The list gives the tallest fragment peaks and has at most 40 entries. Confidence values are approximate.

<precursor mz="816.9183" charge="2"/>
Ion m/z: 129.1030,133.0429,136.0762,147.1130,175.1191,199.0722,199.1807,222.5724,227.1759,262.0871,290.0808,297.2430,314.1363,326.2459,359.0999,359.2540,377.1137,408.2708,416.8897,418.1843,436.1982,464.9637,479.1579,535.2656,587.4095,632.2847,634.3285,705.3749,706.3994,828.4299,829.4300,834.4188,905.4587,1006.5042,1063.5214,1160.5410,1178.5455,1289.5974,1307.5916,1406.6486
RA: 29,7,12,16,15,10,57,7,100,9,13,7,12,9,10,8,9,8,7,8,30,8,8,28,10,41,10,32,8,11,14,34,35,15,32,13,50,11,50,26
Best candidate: LLVEDGTAEAVVTC[Carbamidomethyl]R [99%]
Modified residues: carbamidomethylation on C14
Molecular formula: C68H117N19O25S
Monoisotopic mass: 1631.8189 Da
Precursor mass error: +1.9 ppm
Explained intensity: 70%
Taxon: Homo sapiens
Measured neutral mass: 1631.822 Da
Residues the ladder does not order: T13-C14
Annotation: {"133.0429": "imm C(cam)", "175.1191": "y1", "199.1807": "a2", "227.1759": "b2", "262.0871": "int. TC[Carbamidomethyl]", "326.2459": "b3", "418.1843": "y3-H2O", "436.1982": "y3", "535.2656": "y4", "634.3285": "y5", "705.3749": "y6", "834.4188": "y7", "905.4587": "y8", "1006.5042": "y9", "1063.5214": "y10", "1160.5410": "y11-H2O", "1178.5455": "y11", "1289.5974": "y12-H2O", "1307.5916": "y12", "1406.6486": "y13"}

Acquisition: In terms of species, the sample is from Homo sapiens. Recorded for this sample: strain: HEK293T; material: cells; method: Q Exactive, data-dependent MS/MS. Protease used: trypsin. Note that fragmentation was by HCD.